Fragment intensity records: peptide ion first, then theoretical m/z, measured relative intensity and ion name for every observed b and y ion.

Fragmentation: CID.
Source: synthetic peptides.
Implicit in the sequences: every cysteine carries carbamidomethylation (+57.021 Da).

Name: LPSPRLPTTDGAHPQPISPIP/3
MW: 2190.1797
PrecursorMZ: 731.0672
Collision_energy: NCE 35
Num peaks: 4
889.981 4 b17++
933.497 8 b18++
1038.565 36 b20++
1039.555 100 y20++

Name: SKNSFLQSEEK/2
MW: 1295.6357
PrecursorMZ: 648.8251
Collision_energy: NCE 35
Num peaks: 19
216.134 16 b2
276.155 12 y2
330.177 8 b3
405.198 2 y3
417.209 5 b4
492.230 27 y4
511.251 1 b9++
564.278 9 b5
605.309 10 y10++
620.289 22 y5
677.362 10 b6
733.373 39 y6
805.420 13 b7
880.441 28 y7
892.452 3 b8
967.473 47 y8
1021.495 20 b9
1081.516 100 y9
1150.537 11 b10

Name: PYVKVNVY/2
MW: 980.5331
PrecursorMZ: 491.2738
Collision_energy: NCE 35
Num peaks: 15
182.081 30 y1
261.123 39 b2
281.150 7 y2
351.203 1 b6++
360.192 22 b3
361.216 3 y6++
395.193 2 y3
400.737 77 b7++
442.747 1 y7++
587.355 9 b5
622.356 21 y5
701.398 12 b6
721.424 100 y6
800.466 63 b7
884.488 22 y7

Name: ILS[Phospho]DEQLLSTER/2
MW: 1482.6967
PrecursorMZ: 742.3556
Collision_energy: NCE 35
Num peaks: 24
227.175 4 b2
304.162 7 y2
359.708 3 y6++
394.174 3 b3
405.209 18 y3
423.738 2 y7++
488.259 6 y8++
492.241 100 y4
509.201 4 b4
605.325 48 y5
629.272 60 y10++
638.243 14 b5
685.814 43 y11++
718.409 41 y6
766.302 9 b6
846.468 14 y7
879.386 12 b7
975.511 9 y8
992.470 16 b8
1079.502 2 b9
1090.537 5 y9
1180.550 1 b10
1257.536 13 y10
1309.592 3 b11

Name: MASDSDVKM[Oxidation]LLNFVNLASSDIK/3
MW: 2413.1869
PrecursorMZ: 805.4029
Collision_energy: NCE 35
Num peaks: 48
260.197 4 y2
290.117 3 b3
310.666 2 y6++
367.208 2 y7++
375.224 7 y3
405.144 3 b4
417.687 1 b8++
424.230 2 y8++
462.256 11 y4
473.764 2 y9++
491.204 2 b9++
492.176 4 b5
547.746 17 b10++
549.288 38 y5
604.320 21 y11++
607.203 12 b6
620.325 50 y6
660.862 7 y12++
661.310 19 b12++
706.271 20 b7
717.404 14 y13++
733.409 31 y7
734.844 67 b13++
784.378 86 b14++
790.921 37 y14++
834.366 7 b8
841.400 25 b15++
847.452 100 y8
854.969 9 y15++
897.942 70 b16++
904.503 7 y16++
933.460 53 b17++
946.520 41 y9
976.976 20 b18++
981.402 5 b9
1005.532 13 y18++
1020.492 16 b19++
1063.046 6 y19++
1078.006 22 b20++
1093.589 36 y10
1094.486 21 b10
1106.562 38 y20++
1134.548 48 b21++
1142.080 10 y21++
1207.632 42 y11
1320.716 4 y12
1321.613 6 b12
1468.681 2 b13

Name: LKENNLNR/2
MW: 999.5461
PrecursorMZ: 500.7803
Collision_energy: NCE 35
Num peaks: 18
175.119 6 y1
242.186 13 b2
243.140 2 b4++
258.648 1 y4++
289.162 7 y2
315.670 1 y5++
356.703 2 b6++
371.229 12 b3
402.246 7 y3
413.725 3 b7++
444.238 48 y7++
485.272 25 b4
516.289 7 y4
599.315 6 b5
630.332 24 y5
712.399 5 b6
759.374 100 y6
826.442 4 b7

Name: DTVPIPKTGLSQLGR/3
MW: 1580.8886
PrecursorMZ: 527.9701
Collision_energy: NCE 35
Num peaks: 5
217.082 1 b2
316.150 4 b3
511.798 2 b10++
633.880 100 y12++
683.414 5 y13++

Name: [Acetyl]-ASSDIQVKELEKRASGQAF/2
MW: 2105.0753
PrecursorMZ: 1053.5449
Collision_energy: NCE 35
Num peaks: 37
403.146 26 b4
500.751 4 b9++
516.230 28 b5
580.273 4 y6
618.323 1 y11++
644.289 6 b6
682.370 9 y12++
731.904 9 y13++
736.374 37 y7
743.357 25 b7
763.912 3 b13++
795.934 12 y14++
799.431 5 b14++
842.947 20 b15++
852.476 66 y15++
864.469 95 y8
871.452 12 b8
909.989 6 y16++
935.487 30 b17++
953.505 9 y17++
971.005 42 b18++
993.511 42 y9
997.021 22 y18++
1000.495 24 b9
1106.595 62 y10
1113.579 8 b10
1235.638 82 y11
1242.621 11 b11
1363.733 100 y12
1370.716 8 b12
1462.801 38 y13
1526.817 8 b13
1590.860 19 y14
1597.854 3 b14
1703.944 2 y15
1741.908 1 b16
1818.971 1 y16

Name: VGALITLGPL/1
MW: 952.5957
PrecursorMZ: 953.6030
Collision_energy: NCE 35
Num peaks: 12
286.176 6 y3
341.218 3 b4
399.260 3 y4
454.302 9 b5
500.308 33 y5
555.350 34 b6
613.392 10 y6
668.434 93 b7
725.456 100 b8
726.476 7 y7
797.513 1 y8
822.508 7 b9

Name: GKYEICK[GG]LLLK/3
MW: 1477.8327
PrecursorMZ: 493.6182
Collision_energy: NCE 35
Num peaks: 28
147.113 14 y1
186.124 14 b2
187.144 1 y3++
243.686 6 y4++
260.197 40 y2
296.160 4 b5++
349.187 6 b3
364.755 8 y5++
373.281 37 y3
376.176 7 b6++
444.770 56 y6++
478.230 32 b4
486.365 43 y4
501.312 14 y7++
553.787 26 b8++
565.834 8 y8++
591.314 51 b5
610.329 40 b9++
647.365 93 y9++
666.871 100 b10++
711.413 7 y10++
728.503 36 y5
751.344 19 b6
888.534 14 y6
993.482 3 b7
1001.618 6 y7
1106.566 3 b8
1130.660 3 y8

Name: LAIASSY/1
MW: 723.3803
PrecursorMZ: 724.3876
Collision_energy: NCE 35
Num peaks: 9
269.113 8 y2
298.213 19 b3
356.145 7 y3
369.250 44 b4
427.182 24 y4
456.282 42 b5
540.266 49 y5
543.314 100 b6
611.304 2 y6

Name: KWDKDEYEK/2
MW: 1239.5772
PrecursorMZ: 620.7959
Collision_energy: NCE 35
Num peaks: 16
276.155 4 y2
315.182 4 b2
430.208 19 b3
439.219 17 y3
547.743 9 b8++
556.748 100 y8++
558.303 12 b4
568.261 35 y4
673.330 17 b5
683.288 22 y5
802.373 14 b6
811.383 30 y6
926.410 54 y7
965.436 10 b7
1094.479 38 b8
1112.490 94 y8